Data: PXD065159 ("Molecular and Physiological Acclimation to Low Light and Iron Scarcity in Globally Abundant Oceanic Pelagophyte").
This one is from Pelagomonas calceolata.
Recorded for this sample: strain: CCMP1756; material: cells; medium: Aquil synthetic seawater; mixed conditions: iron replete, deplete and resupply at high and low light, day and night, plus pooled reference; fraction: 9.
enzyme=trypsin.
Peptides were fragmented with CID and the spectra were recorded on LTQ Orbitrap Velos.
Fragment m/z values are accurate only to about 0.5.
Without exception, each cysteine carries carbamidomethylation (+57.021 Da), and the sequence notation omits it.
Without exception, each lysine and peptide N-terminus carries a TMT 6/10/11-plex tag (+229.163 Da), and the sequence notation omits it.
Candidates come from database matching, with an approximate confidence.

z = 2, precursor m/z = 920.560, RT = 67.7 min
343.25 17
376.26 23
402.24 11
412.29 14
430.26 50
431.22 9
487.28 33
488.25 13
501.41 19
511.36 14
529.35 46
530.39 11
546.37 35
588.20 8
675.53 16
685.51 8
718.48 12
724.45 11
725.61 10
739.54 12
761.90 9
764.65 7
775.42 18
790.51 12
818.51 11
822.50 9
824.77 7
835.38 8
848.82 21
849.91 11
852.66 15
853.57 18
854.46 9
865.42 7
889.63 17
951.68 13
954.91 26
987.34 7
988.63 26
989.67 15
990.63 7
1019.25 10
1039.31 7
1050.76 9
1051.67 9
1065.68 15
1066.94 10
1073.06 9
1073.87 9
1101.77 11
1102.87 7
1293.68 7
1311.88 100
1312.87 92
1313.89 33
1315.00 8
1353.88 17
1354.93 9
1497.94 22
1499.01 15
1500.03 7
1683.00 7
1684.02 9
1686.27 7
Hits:
1. LSVPLIVVTSDAAVAR - near certain, 99%
Mods: only the fixed ones; Chemical formula: C80[13C]4H147N20[15N]O24; Monoisotopic mass: 1839.1032 Da; Backbone bonds with an ion: 8 of 15; Order not shown by the fragments: P4-L5, T9-D11, A12-R16
Fragment matches: 1311.88 (y13), 1312.87 (y13 M+1), 430.26 (b2), 529.35 (b3), 487.28 (y5), 988.63 (y10), 1497.94 (y15), 501.41 (a3), 343.25 (b1), 889.63 (y9), 1353.88 (b11), 852.66 (b6), 989.67 (y10 M+1), 1499.01 (y15 M+1), 511.36 (b3-H2O), 412.29 (b2-H2O), 951.68 (b7), 488.25 (y5 M+1), 790.51 (y8), 739.54 (b5), 1101.77 (y11), 530.39 (b3 M+1), 402.24 (a2), 1354.93 (b11 M+1), 1050.76 (b8), 431.22 (b2 M+1), 1102.87 (y11 M+1), 1293.68 (y13-H2O), 824.77 (a6)